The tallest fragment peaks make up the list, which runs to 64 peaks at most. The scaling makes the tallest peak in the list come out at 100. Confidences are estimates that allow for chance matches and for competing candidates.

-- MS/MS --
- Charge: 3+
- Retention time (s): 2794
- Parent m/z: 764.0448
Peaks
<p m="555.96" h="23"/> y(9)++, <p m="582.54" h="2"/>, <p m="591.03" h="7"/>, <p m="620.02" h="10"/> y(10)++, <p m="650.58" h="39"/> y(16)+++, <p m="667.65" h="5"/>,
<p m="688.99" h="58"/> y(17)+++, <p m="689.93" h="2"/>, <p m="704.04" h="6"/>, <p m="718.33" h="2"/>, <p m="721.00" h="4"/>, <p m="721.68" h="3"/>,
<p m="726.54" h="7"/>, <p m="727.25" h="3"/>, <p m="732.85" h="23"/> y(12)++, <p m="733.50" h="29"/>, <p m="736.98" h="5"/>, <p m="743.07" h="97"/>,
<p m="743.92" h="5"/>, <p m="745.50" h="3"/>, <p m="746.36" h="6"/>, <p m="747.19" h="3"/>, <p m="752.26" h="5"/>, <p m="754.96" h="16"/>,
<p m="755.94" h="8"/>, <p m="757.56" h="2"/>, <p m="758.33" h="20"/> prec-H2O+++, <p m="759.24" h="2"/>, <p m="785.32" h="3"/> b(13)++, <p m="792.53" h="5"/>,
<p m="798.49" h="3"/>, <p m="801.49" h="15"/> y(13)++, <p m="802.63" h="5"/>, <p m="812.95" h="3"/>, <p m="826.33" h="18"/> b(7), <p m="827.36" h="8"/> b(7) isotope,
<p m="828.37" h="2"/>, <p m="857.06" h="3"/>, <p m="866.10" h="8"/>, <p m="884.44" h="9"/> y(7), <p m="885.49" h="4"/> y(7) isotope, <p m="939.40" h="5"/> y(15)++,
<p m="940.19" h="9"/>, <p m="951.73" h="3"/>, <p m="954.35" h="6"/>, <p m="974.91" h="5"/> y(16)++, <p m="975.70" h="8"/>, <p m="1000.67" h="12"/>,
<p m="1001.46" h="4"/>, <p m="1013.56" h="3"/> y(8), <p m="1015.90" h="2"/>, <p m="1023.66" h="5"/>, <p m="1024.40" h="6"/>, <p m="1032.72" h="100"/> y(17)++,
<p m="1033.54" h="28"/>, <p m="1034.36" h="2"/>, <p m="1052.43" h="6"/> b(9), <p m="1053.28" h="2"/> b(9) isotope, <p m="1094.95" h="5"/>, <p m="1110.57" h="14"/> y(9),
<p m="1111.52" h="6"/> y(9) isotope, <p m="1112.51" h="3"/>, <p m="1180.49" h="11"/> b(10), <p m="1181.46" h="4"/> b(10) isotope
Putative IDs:
* LIDAM[Oxidation]EHPEKPEYANFTIR, 99%
Formula: C102H156N26O32S; Mass error: +1.1 ppm; Backbone bonds with an ion: 10 of 18; Protein: Formate acetyltransferase (SAMN02745229_02783, A0A1M5ZWD1); Protein positions: 718-736; Organism: Butyrivibrio fibrisolvens

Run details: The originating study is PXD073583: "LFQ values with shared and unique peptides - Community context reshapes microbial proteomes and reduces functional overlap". Experimental condition: medium: YCFA medium. Digested with trypsin. The spectra were recorded with CID fragmentation. MS2 resolution: low (0.5 m/z tolerance).